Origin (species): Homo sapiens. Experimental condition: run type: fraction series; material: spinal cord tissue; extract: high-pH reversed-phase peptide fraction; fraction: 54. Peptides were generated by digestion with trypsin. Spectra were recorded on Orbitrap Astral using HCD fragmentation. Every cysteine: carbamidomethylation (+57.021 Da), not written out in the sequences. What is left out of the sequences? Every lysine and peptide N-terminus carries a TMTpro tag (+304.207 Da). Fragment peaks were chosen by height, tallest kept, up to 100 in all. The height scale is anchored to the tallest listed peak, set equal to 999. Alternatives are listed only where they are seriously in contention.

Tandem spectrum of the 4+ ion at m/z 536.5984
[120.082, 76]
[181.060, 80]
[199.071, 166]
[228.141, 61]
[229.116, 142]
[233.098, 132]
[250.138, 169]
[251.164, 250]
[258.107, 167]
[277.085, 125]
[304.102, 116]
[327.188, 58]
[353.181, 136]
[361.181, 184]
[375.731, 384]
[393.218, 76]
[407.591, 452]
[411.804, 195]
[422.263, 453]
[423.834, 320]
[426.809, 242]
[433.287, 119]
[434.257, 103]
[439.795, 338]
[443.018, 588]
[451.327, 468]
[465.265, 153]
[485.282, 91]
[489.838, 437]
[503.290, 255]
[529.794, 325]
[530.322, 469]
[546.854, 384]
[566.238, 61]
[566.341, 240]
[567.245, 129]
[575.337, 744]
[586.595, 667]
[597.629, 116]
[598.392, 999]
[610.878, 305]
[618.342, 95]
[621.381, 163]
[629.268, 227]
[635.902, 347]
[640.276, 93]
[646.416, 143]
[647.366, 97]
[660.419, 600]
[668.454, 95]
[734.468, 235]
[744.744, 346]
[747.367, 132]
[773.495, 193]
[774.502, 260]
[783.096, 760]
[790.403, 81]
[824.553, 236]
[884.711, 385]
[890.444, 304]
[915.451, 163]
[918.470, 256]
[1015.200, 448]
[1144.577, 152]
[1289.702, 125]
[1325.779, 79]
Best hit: KLQNQVLLFK
Certainty: near certain
Mods: only the fixed ones; Molecular formula: C82[13C]21H174N18[15N]6O23; Precursor error: -3.0 ppm; Intensity explained: 22%; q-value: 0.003; From protein: Vacuolar protein sorting-associated protein 8 homolog (VPS8, Q8N3P4); Protein positions: 994-1003; Taxon: Homo sapiens; Order not fixed by the main ion series: K1-Q3
Peaks accounted for: imm. F (120.082), y1 (451.327), b3^2 (489.838), b4^2 (546.854), y2 (598.392), b5^2 (610.878), b6^2 (660.419), b8^2 (773.495), y4 (824.553)